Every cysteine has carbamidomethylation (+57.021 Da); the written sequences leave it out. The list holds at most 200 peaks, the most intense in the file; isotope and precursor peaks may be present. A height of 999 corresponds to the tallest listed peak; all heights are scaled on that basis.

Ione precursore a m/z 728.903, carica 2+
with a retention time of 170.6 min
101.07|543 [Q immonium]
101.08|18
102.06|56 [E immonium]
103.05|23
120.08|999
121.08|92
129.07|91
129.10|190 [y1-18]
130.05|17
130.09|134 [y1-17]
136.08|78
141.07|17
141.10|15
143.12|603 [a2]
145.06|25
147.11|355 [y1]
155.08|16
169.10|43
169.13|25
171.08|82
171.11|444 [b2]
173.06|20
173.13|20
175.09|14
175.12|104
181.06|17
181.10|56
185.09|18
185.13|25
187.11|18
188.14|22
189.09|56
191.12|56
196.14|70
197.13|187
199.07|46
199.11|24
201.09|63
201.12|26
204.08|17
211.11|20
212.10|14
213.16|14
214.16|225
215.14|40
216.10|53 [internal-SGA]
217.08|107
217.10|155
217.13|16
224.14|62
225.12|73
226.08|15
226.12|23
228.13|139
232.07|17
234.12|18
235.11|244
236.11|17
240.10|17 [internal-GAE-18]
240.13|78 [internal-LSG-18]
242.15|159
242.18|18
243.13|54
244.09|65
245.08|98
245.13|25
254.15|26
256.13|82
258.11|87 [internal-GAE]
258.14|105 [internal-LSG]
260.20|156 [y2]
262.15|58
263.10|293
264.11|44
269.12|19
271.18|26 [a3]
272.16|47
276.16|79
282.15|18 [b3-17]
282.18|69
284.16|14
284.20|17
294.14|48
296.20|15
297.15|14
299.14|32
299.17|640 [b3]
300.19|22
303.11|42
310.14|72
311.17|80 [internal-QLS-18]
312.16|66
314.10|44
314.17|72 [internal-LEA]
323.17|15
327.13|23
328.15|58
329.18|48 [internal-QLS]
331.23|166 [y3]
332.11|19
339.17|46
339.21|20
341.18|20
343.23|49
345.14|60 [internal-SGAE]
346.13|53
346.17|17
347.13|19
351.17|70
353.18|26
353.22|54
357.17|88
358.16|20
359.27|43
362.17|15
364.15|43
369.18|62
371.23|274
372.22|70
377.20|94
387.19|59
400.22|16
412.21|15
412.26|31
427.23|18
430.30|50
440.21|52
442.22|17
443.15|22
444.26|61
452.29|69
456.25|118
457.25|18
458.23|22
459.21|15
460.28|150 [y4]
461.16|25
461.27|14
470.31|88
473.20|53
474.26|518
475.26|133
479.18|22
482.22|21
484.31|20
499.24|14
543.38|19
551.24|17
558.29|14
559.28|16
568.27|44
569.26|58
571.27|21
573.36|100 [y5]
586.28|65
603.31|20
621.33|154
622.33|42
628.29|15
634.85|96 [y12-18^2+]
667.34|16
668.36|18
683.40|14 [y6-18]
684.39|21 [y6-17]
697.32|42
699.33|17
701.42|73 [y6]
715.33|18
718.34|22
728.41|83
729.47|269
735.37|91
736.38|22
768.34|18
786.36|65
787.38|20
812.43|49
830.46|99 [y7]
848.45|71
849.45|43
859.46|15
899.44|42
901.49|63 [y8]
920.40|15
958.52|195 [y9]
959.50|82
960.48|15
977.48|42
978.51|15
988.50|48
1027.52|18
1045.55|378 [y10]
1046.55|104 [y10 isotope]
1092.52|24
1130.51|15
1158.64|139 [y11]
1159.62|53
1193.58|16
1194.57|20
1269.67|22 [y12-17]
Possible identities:
- AVQLSGAEQLEALK (99%)
Theoretical neutral mass: 1455.7933 Da
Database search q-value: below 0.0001
Precursor neutral mass: 1455.791 Da
Order not shown by the fragments: A1-V2
Probable co-eluting peptide: FDTDELNFPTEK, 2+, precursor 728.34. Ions: 263.10 b2; 276.16 y2; 364.15 b3; 377.20 y3; 474.26 y4; 479.18 b4; 621.33 y5; 735.37 y6; 848.45 y7; 1092.52 y9; 1193.58 y10

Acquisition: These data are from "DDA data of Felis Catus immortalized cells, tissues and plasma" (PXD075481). Sample: Felis catus. Recorded for this sample: material: brain tissue; health: healthy. The proteins were cleaved with trypsin. The mass spectrometer used was Q Exactive HF, with HCD as the fragmentation method.